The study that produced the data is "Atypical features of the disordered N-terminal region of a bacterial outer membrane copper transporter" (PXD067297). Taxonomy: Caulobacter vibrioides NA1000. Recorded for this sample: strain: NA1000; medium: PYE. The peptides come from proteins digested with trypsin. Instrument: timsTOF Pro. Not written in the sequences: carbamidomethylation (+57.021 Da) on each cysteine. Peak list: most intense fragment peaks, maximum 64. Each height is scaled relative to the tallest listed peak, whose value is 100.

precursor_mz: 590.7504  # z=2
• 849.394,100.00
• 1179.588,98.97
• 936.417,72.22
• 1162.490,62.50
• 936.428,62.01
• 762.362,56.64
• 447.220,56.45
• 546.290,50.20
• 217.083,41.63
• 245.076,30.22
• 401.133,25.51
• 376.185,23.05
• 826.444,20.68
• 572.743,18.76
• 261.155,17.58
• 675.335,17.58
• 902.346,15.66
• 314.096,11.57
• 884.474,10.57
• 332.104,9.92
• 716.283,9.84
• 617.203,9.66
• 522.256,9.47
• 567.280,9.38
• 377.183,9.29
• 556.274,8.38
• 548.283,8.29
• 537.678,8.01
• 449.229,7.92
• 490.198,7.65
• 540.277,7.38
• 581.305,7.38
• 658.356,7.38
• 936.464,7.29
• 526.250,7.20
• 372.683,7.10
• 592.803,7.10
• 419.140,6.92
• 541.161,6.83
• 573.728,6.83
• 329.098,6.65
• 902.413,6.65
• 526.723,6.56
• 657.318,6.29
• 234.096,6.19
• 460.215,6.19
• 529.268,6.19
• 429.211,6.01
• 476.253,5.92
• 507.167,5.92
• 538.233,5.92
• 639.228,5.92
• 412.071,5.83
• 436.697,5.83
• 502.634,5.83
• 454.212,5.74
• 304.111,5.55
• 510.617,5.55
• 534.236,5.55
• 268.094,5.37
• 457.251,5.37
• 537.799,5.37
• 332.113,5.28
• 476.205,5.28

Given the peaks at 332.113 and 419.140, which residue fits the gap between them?
Here the gap is 87.027, a match for serine (S) with its residue mass of 87.032.

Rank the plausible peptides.
DESSSEVADNK
Match probability: 99%

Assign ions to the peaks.
m/z 217.083: a2
m/z 245.076: b2
m/z 261.155: y2
m/z 304.111: a3
m/z 314.096: b3-H2O
m/z 332.113: b3
m/z 372.683: y7-H2O(2+)
m/z 376.185: y3
m/z 401.133: b4-H2O
m/z 419.140: b4
m/z 429.211: y4-H2O
m/z 447.220: y4
m/z 529.268: y5-NH3
m/z 546.290: y5
m/z 617.203: b6-H2O
m/z 657.318: y6-H2O
m/z 675.335: y6
m/z 716.283: b7-H2O
m/z 762.362: y7
m/z 849.394: y8
m/z 902.346: b9-H2O
m/z 936.428: y9

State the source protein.
Sec-independent protein translocase protein TatA (tatA, B8GX57), residues 46 to 56.

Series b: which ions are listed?
b2, b3 and b4.

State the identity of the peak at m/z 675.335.
It is y6 at m/z 675.335: the last 6 residues (EVADNK), charge 1+.